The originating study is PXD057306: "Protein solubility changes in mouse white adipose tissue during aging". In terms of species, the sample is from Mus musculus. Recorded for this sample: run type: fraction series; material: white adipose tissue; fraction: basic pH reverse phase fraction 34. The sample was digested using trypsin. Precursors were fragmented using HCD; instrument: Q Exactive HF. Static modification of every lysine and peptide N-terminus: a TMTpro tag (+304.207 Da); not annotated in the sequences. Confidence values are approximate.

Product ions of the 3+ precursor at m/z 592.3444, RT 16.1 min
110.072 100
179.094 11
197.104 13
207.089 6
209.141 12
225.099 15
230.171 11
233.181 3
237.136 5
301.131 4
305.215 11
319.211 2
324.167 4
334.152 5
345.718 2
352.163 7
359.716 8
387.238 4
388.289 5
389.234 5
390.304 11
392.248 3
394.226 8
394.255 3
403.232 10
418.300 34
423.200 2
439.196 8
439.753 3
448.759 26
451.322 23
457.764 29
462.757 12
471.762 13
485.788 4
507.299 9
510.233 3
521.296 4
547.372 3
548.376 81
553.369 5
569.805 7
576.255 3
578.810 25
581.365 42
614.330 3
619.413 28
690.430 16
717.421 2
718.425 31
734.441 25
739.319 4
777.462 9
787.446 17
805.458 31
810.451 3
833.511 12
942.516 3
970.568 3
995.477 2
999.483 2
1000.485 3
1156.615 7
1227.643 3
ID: IYHSHVDAPK (secure)
Modifications: only the fixed ones; Elemental formula: C69[13C]14H129N17[15N]4O21; Bonds covered: 9 of 9; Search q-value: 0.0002; Taxon: Mus musculus; Measured neutral mass: 1774.011 Da; Order taken from the database: none
Peak annotations: 110.07 = immonium H | 548.38 = y(2)+ | 581.37 = b(2)+ | 418.30 = b(1)+ | 805.46 = b(4)+ | 718.43 = b(3)+ | 619.41 = y(3)+ | 734.44 = y(4)+ | 578.81 = b(7)++ | 451.32 = y(1)+ | 787.45 = b(4)-H2O+ | 690.43 = a(3)+ | 225.10 = int. HS | 471.76 = b(5)++ | 197.10 = int. HS-CO | 833.51 = y(5)+ | 462.76 = b(5)-H2O++ | 209.14 = int. HV-CO | 305.22 = intact tag | 390.30 = a(1)+ | 403.23 = b(4)++ | 777.46 = a(4)+ | 359.72 = b(3)++ | 394.23 = b(4)-H2O++ | 439.20 = int. SHVD | 1156.62 = b(7)+ | 569.81 = b(7)-H2O++ | 352.16 = int. HVD | 207.09 = int. HS-H2O | 237.14 = int. HV | 553.37 = a(2)+ | 521.30 = b(6)++ | 324.17 = int. SHV | 301.13 = int. YH | 485.79 = y(6)++ | 942.52 = b(5)+ | 970.57 = y(6)+ | 1227.64 = b(8)+ | 614.33 = b(8)++ | 423.20 = int. HVDA